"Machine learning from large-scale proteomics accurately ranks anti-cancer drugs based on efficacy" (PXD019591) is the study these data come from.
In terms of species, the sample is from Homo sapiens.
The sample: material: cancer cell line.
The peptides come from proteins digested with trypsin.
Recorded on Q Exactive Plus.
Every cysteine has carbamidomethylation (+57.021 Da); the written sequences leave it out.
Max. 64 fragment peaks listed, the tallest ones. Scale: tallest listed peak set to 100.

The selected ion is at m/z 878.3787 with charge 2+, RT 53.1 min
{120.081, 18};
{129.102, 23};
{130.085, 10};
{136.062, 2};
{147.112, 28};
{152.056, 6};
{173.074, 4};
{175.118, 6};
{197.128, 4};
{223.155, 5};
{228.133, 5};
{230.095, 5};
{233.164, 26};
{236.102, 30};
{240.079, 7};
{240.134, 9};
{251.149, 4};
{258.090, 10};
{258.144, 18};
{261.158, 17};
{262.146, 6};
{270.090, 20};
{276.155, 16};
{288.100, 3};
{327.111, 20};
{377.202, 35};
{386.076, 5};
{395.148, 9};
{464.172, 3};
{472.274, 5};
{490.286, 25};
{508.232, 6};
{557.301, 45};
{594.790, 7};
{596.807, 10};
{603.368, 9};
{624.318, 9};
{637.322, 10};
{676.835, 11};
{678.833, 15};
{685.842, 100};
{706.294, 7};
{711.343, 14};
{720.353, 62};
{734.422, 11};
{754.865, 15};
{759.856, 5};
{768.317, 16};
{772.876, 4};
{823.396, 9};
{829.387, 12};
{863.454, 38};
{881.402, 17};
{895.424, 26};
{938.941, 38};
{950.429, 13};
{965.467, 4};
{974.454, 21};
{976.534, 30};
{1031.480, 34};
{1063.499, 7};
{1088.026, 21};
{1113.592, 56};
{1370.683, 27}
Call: MSS(ph)PCHIEMILTEK (firm)
Mods: phosphorylation on S3
Error: -0.8 ppm
Intensity explained: 57%
Cleavages seen: 10 of 13
Protein: Large ribosomal subunit protein uL22 (RPL17, P18621)
Species: Homo sapiens
Peptide ends: one end was not made by the enzyme
Order taken from the database: M1-S3, E8-M9
Interpreted peaks:
129.102: y1-H2O
130.085: y1-NH3
147.112: y1
223.155: int HI-CO
230.095: int PC-CO
251.149: int HI
258.090: int PC
258.144: y2-H2O
276.155: y2
288.100: b3-H3PO4
377.202: y3
386.076: b3
395.148: int PCH
472.274: y4-H2O
490.286: y4
508.232: int PCHI
557.301: y9(2+)
603.368: y5
637.322: y10(2+)
676.835: y11-H2O(2+)
685.842: y11(2+)
720.353: y12-H3PO4(2+)
768.317: int PCHIEM
829.387: parent-H3PO4(2+)
863.454: y7
976.534: y8
1113.592: y9
1370.683: y11